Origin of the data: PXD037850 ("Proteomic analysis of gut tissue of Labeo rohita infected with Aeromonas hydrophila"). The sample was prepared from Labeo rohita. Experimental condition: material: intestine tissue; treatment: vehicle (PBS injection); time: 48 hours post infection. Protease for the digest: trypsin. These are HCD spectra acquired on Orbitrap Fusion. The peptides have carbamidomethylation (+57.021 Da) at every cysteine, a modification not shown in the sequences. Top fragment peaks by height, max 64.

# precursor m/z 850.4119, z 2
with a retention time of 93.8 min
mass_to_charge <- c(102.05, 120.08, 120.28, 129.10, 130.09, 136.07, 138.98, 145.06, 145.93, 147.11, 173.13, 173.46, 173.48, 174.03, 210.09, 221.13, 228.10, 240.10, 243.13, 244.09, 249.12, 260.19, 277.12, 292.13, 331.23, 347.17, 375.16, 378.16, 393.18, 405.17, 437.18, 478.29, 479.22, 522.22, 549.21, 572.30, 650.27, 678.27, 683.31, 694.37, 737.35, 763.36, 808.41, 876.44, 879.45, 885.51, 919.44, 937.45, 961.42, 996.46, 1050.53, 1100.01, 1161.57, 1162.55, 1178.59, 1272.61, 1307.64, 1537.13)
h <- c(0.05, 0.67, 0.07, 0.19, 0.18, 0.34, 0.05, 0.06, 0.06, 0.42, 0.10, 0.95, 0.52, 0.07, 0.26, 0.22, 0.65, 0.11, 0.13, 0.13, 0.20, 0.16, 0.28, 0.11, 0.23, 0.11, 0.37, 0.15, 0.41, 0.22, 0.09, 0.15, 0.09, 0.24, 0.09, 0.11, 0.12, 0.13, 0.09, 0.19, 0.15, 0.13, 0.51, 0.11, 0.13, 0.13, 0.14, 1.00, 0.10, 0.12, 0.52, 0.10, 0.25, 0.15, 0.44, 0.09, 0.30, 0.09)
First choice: (carb)-TTFEQIENSEFAIK
Assignment confidence: 90%
Formula: C75H114N18O27 | Monoisotopic mass: 1698.8101 Da | Order not fixed by the main ion series: T2-F3, S9-E10
Peak identities: 147.11 (y1) | 260.19 (y2) | 331.23 (y3) | 478.29 (y4) | 694.37 (y6) | 808.41 (y7) | 937.45 (y8) | 1050.53 (y9) | 1178.59 (y10) | 1307.64 (y11) | 145.06 (b1) | 393.18 (b3) | 522.22 (b4) | 650.27 (b5) | 763.36 (b6) | 129.10 (y1-H2O) | 130.09 (y1-NH3) | 919.44 (y8-H2O) | 1161.57 (y10-NH3) | 228.10 (b2-H2O) | 375.16 (b3-H2O) | 221.13 (internal-TF-CO) | 243.13 (internal-IE) | 244.09 (internal-EN) | 249.12 (internal-TF) | 277.12 (internal-FE) | 378.16 (internal-TFE) | 405.17 (internal-FEQ) | 102.05 (imm E) | 120.08 (imm F)